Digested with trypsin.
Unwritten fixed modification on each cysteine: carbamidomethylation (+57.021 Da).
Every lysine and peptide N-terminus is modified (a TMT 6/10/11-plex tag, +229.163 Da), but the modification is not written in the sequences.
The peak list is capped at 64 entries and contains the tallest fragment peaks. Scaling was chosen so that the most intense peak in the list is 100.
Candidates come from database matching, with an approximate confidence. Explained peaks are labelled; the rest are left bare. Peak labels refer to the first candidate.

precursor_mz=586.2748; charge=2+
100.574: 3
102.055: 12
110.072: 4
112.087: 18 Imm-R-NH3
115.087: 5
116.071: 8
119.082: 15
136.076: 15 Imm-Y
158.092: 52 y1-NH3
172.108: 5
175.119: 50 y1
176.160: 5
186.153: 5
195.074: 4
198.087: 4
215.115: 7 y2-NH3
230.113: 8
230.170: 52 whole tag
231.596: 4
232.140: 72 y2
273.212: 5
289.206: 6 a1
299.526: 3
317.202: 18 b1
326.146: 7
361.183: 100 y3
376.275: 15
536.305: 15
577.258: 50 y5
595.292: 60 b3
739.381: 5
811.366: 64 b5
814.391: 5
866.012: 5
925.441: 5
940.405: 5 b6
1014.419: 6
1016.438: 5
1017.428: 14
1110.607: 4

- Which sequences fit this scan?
  SYDTDQ(+0.98)GR [almost certain, 98%]